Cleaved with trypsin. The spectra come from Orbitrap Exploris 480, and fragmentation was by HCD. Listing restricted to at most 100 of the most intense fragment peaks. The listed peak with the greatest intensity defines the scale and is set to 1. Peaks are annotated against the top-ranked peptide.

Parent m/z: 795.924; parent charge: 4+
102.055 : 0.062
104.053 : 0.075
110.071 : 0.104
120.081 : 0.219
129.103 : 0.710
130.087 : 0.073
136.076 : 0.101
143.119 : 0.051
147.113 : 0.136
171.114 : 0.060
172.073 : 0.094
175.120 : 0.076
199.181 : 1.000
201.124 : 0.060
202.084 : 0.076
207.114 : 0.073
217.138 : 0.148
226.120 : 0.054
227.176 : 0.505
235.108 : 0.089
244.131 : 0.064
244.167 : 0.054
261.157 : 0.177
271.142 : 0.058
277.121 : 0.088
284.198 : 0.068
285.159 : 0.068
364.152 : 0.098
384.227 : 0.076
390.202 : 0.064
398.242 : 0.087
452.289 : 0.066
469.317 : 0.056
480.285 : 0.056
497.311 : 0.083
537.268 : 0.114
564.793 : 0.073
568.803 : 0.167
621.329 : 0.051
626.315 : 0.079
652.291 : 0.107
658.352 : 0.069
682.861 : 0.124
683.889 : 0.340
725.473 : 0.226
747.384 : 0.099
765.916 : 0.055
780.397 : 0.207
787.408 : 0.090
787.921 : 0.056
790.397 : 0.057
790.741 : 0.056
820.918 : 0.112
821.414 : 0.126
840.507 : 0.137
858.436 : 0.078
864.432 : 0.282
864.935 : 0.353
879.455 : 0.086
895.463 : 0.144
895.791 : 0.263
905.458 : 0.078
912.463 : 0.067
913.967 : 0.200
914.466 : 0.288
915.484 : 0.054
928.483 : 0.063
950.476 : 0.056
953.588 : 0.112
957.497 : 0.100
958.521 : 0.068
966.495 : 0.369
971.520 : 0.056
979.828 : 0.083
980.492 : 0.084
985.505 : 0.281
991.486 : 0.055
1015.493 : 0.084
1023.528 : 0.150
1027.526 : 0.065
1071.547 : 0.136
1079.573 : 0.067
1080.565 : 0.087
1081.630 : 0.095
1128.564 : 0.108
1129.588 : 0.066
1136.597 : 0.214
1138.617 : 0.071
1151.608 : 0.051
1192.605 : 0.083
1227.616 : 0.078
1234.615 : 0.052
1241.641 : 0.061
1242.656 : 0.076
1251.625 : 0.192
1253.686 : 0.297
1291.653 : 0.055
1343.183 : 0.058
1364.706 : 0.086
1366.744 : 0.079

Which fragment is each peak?
147.11 [y1+] | 261.16 [y2+] | 390.20 [y3+] | 537.27 [y4+] | 652.29 [y5+] | 780.40 [y6+] | 879.46 [y7+] | 966.50 [y8+] | 1079.57 [y9+] | 1136.60 [y10+] | 568.80 [y10++] | 1251.63 [y11+] | 626.32 [y11++] | 1364.71 [y12+] | 682.86 [y12++] | 747.38 [y13++] | 820.92 [y14++] | 864.43 [y15++] | 913.97 [y16++] | 1027.53 [y18++] | 1192.61 [y21++] | 895.46 [y24+++] | 928.48 [y25+++] | 985.51 [y27+++] | 227.18 [b2+] | 284.20 [b3+] | 398.24 [b4+] | 497.31 [b5+] | 1241.64 [b12+] | 621.33 [b12++] | 1151.61 [b22++] | 129.10 [y1-H2O+] | 130.09 [y1-NH3+] | 244.13 [y2-NH3+] | 1234.62 [y11-NH3+] | 905.46 [y16-NH3++] | 480.29 [b5-NH3+] | 199.18 [a2+] | 469.32 [a5+] | 143.12 [LG-CO internal] | 171.11 [LG internal] | 172.07 [GN internal] | 201.12 [IS internal] | 202.08 [SN internal] | 207.11 [SF-CO internal] | 235.11 [SF internal] | 271.14 [GNV internal] | 277.12 [FE internal] | 285.16 [LGN internal] | 364.15 [SFE internal] | 384.23 [LGNV internal] | 102.06 [Imm-E] | 120.08 [Imm-F] | 821.41 [y14++ iso1] | 864.94 [y15++ iso1] | 895.79 [y24+++ iso1] | 914.47 [y16++ iso1]

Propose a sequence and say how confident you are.
LLGNVSNVDKSNIVSFELDGISVKDFENK (confidence 99%)